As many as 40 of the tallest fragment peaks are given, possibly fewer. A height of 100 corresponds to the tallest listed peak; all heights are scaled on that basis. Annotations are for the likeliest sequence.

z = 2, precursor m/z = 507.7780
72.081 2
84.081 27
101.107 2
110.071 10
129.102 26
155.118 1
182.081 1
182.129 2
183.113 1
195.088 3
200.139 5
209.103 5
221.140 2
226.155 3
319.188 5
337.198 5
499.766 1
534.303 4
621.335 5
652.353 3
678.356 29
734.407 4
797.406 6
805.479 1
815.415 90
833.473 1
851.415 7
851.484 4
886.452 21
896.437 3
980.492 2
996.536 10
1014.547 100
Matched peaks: 1014.55 [precursor] | 815.42 [y7] | 678.36 [y6] | 84.08 [K-NH3 immonium] | 886.45 [y8] | 110.07 [H immonium] | 797.41 [y7-H2O] | 621.34 [y5] | 337.20 [b3] | 209.10 [int AH] | 200.14 [b2] | 319.19 [b3-H2O] | 534.30 [y4] | 734.41 [b7] | 195.09 [int HG] | 182.13 [b2-H2O] | 72.08 [V immonium] | 101.11 [a1] | 805.48 [a8] | 833.47 [b8] | 183.11 [b2-NH3] | 182.08 [y1]
ID: KAHGSPRVY, 99%
Formula: C45H71N15O12
Calculated mass: 1013.5407 Da
Precursor error: +0.8 ppm
From protein: C-type lectin domain family 17, member A (CLEC17A, Q6ZS10)
Species: Homo sapiens
Stretches of unproven order: P6-R7

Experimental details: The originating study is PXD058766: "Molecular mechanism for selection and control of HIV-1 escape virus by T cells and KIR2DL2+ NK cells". The study covers Homo sapiens and Human immunodeficiency virus 1. The study examines how HLA-C*12:02-restricted CD8+ T cells select an HIV-1 Pol escape mutant (PolV472A) and how KIR2DL2+ NK cells recognise cells infected with it. HLA class I immunopeptidomes were profiled from CD4.221-C*12:02 cells infected with wild-type NL4-3 or the PolV472A mutant virus, each sample split into odd and even HPLC fraction pools. Sample details: strain: CD4.221-C*12:02; material: B lymphoblastoid cells; treatment: HIV-1 NL4-3 PolV472A infection; genotype: virus Pol V472A mutant; time: 3 days post infection; extract: HLA class I peptides (W6/32 immunoprecipitation); fraction: even fraction pool. These peptides were analyzed without prior protease digestion. Which instrument? Q Exactive HF.